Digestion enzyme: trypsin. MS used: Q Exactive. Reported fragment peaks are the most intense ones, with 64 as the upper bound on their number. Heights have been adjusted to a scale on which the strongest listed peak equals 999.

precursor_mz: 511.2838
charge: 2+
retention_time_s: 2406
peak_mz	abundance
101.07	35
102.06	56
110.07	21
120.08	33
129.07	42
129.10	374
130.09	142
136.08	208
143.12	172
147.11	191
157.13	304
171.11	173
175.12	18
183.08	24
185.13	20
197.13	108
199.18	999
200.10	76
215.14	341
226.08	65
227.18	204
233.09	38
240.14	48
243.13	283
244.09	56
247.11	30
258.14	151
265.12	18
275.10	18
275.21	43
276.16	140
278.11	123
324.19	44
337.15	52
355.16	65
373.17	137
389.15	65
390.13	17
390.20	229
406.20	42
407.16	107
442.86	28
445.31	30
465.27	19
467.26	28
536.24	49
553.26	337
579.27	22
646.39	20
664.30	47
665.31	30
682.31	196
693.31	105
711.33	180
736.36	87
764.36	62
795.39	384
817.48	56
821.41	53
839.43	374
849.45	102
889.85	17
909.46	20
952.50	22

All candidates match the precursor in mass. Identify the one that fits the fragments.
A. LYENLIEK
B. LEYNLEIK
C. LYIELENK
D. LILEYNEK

The answer is LILEYNEK, option D. b and y ions matched: 3 for A, 3 for B, 2 for C and 7 for D.

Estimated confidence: confident
Fragment matches: 147.11 [y(1)+] | 276.16 [y(2)+] | 390.20 [y(3)+] | 553.26 [y(4)+] | 682.31 [y(5)+] | 795.39 [y(6)+] | 227.18 [b(2)+] | 129.10 [y(1)-H2O+] | 130.09 [y(1)-NH3+] | 258.14 [y(2)-H2O+] | 373.17 [y(3)-NH3+] | 536.24 [y(4)-NH3+] | 664.30 [y(5)-H2O+] | 199.18 [a(2)+] | 215.14 [LE-CO internal] | 226.08 [NE-H2O internal] | 243.13 [LE internal] | 244.09 [NE internal] | 278.11 [YN internal] | 389.15 [EYN-H2O internal] | 406.20 [LEY internal] | 407.16 [EYN internal] | 102.06 [imm. E] | 136.08 [imm. Y]